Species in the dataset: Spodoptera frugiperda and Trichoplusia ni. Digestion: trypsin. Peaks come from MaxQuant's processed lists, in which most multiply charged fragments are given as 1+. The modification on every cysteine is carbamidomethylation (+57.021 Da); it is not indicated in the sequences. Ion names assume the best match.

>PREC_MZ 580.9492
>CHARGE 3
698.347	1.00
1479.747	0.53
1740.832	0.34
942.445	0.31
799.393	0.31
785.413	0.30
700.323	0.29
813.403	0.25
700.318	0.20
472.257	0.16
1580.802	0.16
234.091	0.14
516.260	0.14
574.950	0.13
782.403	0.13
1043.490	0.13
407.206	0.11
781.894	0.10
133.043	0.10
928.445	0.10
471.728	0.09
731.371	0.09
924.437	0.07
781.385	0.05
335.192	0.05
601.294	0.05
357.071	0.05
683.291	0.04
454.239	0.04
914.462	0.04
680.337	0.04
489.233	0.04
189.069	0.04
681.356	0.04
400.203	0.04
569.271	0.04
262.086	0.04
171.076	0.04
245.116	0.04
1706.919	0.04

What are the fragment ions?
{"698.35": "y6", "1479.75": "y13", "1740.83": "parent", "942.45": "b8", "799.39": "y7", "785.41": "a7", "813.40": "b7", "700.32": "b6", "472.26": "y4", "1580.80": "y14", "234.09": "a2", "574.95": "parent-H2O^3+", "1043.49": "b9", "407.21": "b7^2+", "781.89": "y14-H2O^2+", "133.04": "a1", "928.45": "y8", "471.73": "b8^2+", "731.37": "y13-H2O^2+", "924.44": "b8-H2O", "781.39": "y7-H2O", "335.19": "y3", "601.29": "y5", "683.29": "b6-NH3", "454.24": "y4-H2O", "680.34": "y6-H2O", "400.20": "y7^2+", "262.09": "b2", "245.12": "b4^2+"}

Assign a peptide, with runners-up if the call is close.
  CTARPNLETPEHTSK: 99%

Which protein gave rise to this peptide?
Protein PBDC1 (LOC113505832, A0A7E5WVB2, Trichoplusia ni), residues 146 to 160.

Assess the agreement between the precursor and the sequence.
-0.2 ppm, based on a calculated m/z of 580.9493.

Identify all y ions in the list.
y3, y4, y5, y6, y7, y8, y13 and y14.